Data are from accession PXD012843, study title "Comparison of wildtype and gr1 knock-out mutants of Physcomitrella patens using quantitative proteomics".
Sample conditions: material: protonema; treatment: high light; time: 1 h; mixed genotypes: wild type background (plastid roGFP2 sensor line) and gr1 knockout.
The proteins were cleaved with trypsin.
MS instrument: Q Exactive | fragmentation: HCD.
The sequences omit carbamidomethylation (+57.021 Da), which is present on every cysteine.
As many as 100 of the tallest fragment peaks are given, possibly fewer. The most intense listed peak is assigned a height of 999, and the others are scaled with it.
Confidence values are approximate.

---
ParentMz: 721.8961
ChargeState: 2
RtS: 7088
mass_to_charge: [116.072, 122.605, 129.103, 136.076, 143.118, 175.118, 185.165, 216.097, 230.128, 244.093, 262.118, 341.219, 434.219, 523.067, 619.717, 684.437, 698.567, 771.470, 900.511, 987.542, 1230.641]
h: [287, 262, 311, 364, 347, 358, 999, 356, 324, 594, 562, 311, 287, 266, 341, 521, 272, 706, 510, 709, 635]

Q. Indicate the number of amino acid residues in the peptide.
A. Peptide length = 13 residues.

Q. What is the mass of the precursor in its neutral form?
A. Using (m/z − 1.00728) × 2, the mass is 1441.778 Da.

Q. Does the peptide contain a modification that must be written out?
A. The answer is no.

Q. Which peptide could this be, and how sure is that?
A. LVNESESPVTLVR (99%)

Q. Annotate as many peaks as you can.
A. 175.118 y1; 684.437 y6; 771.470 y7; 900.511 y8; 987.542 y9; 185.165 a2; 216.097 internal NE-CO; 244.093 internal NE

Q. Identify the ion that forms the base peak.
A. That's a2 at m/z 185.165, in other words the first 2 residues (LV), charge 1+, minus CO.